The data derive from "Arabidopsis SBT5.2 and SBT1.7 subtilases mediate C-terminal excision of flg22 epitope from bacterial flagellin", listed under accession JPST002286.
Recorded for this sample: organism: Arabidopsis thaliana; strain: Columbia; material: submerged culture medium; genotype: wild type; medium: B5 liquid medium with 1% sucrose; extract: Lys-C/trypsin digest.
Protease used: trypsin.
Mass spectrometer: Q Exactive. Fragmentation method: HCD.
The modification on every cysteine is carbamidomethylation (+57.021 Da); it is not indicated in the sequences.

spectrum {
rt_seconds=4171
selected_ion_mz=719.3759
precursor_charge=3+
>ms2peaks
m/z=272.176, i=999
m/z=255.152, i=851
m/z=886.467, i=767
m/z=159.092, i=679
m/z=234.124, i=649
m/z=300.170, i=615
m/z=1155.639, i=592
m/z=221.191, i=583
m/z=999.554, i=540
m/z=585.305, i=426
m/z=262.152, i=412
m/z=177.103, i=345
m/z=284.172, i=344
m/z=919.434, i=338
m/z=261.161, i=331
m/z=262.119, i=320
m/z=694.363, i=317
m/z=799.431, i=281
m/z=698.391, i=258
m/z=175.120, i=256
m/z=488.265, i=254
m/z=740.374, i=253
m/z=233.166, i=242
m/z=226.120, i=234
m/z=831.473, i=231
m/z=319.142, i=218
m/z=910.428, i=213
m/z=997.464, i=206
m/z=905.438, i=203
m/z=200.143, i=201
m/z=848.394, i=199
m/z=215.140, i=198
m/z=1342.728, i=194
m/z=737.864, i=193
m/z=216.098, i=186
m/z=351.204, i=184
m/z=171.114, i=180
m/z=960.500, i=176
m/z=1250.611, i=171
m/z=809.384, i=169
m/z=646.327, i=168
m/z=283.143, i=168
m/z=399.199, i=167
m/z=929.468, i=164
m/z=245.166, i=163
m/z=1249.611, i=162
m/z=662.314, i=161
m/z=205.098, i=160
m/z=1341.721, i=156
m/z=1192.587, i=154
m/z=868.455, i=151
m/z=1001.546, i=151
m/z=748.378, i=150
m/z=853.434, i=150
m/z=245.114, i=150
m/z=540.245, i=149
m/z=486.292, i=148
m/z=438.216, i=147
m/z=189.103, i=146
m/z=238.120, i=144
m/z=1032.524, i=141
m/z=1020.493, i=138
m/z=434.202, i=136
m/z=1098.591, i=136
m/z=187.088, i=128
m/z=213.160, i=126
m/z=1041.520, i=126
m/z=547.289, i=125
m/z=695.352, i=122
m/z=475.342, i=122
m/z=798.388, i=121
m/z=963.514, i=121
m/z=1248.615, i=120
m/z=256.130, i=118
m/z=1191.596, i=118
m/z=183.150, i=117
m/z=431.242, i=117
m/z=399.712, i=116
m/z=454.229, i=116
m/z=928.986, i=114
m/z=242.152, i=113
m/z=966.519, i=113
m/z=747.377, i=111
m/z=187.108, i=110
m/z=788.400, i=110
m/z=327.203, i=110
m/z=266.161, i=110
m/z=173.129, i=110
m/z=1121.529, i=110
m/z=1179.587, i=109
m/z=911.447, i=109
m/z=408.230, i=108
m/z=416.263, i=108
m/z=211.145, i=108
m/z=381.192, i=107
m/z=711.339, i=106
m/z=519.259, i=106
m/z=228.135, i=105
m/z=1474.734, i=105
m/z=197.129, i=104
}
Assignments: W immonium = 159.092; y2-H2O = 266.161; a2 = 272.176; y2 = 284.172; b2 = 300.170; y3-H2O = 381.192; y3 = 399.199; y5 = 585.305; y6 = 698.391; b6-NH3 = 711.339; b7-NH3 = 798.388; y7 = 799.431; y8-H2O = 868.455; y8 = 886.467; y17++ = 928.986; y9 = 999.554; y11 = 1155.639; y12 = 1341.721; y12 iso1 = 1342.728
Best candidate: WLVSQNSWGVLSTLSVDHK
Chance of being right: 99%
Elemental formula: C98H150N26O29
Calculated monoisotopic mass: 2155.1062 Da
Mass error: -0.2 ppm
Backbone bonds with an ion: 10 of 18
Neutral mass: 2155.106 Da
Order not shown by the fragments: W1-L2, V3-S7, G9-V10, S15-V16, H18-K19
Likely co-fragmented peptide: IFFIAWSPDTSR [z=2] - y1 = 175.120; b2 = 261.161; y2 = 262.152; b3 = 408.230; y6 = 662.314; y7 = 848.394; y8 = 919.434; y10 = 1179.587